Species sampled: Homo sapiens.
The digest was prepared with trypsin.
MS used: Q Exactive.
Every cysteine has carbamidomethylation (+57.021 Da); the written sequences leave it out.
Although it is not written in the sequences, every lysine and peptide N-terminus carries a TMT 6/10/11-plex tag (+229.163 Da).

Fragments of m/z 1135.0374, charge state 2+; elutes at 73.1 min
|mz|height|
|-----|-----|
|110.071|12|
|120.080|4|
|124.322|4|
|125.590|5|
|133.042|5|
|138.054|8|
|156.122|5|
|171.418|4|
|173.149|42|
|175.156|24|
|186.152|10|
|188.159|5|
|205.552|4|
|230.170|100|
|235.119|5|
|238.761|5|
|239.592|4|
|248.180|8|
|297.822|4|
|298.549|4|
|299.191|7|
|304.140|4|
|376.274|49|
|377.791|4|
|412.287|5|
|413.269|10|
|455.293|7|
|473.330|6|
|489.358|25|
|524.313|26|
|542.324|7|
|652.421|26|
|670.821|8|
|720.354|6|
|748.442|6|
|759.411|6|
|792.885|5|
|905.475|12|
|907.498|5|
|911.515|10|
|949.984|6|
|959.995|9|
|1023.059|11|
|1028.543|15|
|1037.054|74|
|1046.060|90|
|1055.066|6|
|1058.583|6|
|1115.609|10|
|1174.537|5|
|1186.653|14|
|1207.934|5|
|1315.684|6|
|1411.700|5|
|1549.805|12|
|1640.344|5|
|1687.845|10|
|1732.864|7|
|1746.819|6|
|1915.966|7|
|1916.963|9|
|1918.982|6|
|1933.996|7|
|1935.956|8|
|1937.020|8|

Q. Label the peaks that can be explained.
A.
Imm-H 110.07
Imm-F 120.08
Imm-C(cam) 133.04
intact tag 230.17
y1 376.27
b2-H3PO4 455.29
y2 489.36
y3 652.42
y5 911.52
y6 1058.58
y7 1115.61
y8 1186.65
y9 1315.68
y11 1549.81

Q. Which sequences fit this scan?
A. S(ph)RS(ph)PHEAGFCVYLK - 99%

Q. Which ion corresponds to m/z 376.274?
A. Peak at m/z 376.274, assigned y1: the last residue (K), charge 1+.